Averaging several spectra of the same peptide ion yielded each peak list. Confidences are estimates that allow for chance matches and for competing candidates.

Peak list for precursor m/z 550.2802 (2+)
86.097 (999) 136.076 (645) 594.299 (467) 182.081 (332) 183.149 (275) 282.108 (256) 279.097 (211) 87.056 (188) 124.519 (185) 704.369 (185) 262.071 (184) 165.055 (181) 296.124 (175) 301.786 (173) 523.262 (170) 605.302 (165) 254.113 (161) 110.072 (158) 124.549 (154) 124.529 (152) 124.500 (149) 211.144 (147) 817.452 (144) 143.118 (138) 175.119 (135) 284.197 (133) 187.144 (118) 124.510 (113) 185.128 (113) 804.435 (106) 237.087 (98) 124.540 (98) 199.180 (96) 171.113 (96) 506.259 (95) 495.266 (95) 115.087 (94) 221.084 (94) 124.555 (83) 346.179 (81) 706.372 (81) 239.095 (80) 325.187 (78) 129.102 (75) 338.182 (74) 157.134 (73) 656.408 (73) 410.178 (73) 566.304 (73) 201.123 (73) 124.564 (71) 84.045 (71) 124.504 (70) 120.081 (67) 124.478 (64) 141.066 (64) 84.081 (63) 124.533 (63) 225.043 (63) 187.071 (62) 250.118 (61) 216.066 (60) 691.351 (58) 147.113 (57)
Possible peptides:
1) GQSHLAPINY	0.99
Theoretical neutral mass: 1098.5458 Da
Matched intensity: 45%
Source protein: DNA mismatch repair protein MutS (mutS, P23909)
Residues: 480-489
Species: Escherichia coli
Residues whose order the peaks leave open: G1-H4
Peak assignments:
86.097 (999)(immonium L/I) 136.076 (645)(immonium Y) 594.299 (467)(b6+) 182.081 (332)(y1+) 183.149 (275)(n/a) 282.108 (256)(n/a) 279.097 (211)(y2-NH3+) 87.056 (188)(immonium N) 124.519 (185)(n/a) 704.369 (185)(n/a) 262.071 (184)(n/a) 165.055 (181)(n/a) 296.124 (175)(y2+) 301.786 (173)(n/a) 523.262 (170)(b5+) 605.302 (165)(n/a) 254.113 (161)(n/a) 110.072 (158)(immonium H) 124.549 (154)(n/a) 124.529 (152)(n/a) 124.500 (149)(n/a) 211.144 (147)(n/a) 817.452 (144)(n/a) 143.118 (138)(n/a) 175.119 (135)(n/a) 284.197 (133)(n/a) 187.144 (118)(n/a) 124.510 (113)(n/a) 185.128 (113)(n/a) 804.435 (106)(b8+) 237.087 (98)(n/a) 124.540 (98)(n/a) 199.180 (96)(n/a) 171.113 (96)(n/a) 506.259 (95)(y4+) 495.266 (95)(a5+) 115.087 (94)(n/a) 221.084 (94)(n/a) 124.555 (83)(n/a) 346.179 (81)(b7++) 706.372 (81)(n/a) 239.095 (80)(n/a) 325.187 (78)(int(PIN)) 129.102 (75)(n/a) 338.182 (74)(int(SHL)) 157.134 (73)(n/a) 656.408 (73)(n/a) 410.178 (73)(b4+) 566.304 (73)(a6+) 201.123 (73)(n/a) 124.564 (71)(n/a) 84.045 (71)(immonium Q-NH3) 124.504 (70)(n/a) 120.081 (67)(n/a) 124.478 (64)(n/a) 141.066 (64)(n/a) 84.081 (63)(n/a) 124.533 (63)(n/a) 225.043 (63)(n/a) 187.071 (62)(n/a) 250.118 (61)(n/a) 216.066 (60)(n/a) 691.351 (58)(b7+) 147.113 (57)(n/a)

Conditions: Source organism: Escherichia coli. The experiment used HCD for fragmentation.